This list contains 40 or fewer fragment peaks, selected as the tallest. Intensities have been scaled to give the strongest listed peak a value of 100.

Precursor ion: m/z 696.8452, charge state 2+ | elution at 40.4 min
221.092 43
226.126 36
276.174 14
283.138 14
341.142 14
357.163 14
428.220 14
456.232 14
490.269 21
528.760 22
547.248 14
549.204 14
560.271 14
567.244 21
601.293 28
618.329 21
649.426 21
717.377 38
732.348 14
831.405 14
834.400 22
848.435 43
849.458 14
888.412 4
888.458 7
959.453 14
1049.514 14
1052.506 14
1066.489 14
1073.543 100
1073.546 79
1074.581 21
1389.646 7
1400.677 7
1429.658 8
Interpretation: YGVPQMVQSQQK (probable)
PTMs: none
Precursor mass error: -7.8 ppm
Matched intensity: 48%
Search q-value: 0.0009
Fragment matches:
221.092 43 b2
226.126 36 n/a
276.174 14 n/a
283.138 14 n/a
341.142 14 n/a
357.163 14 int. PQM
428.220 14 n/a
456.232 14 int. VPQM
490.269 21 y4
528.760 22 y9-NH3++
547.248 14 n/a
549.204 14 n/a
560.271 14 n/a
567.244 21 n/a
601.293 28 y5-NH3
618.329 21 y5
649.426 21 n/a
717.377 38 y6
732.348 14 n/a
831.405 14 y7-NH3
834.400 22 n/a
848.435 43 y7
849.458 14 n/a
888.412 4 n/a
888.458 7 n/a
959.453 14 y8-NH3
1049.514 14 n/a
1052.506 14 n/a
1066.489 14 n/a
1073.543 100 y9
1073.546 79 n/a
1074.581 21 n/a
1389.646 7 n/a
1400.677 7 n/a
1429.658 8 n/a

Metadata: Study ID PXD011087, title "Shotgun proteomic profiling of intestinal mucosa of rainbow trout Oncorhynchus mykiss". Sample source (organism): Oncorhynchus mykiss. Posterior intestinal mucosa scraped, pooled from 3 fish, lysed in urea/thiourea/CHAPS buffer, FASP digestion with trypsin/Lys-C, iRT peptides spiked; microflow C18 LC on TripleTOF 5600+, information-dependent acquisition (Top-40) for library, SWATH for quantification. Sample details: material: posterior intestinal mucosa; treatment: mock exposure (sterile tryptic soya broth); time: 3 days post exposure; extract: FASP tryptic digest. Proteins were digested with trypsin. For these measurements the instrument was TripleTOF 5600.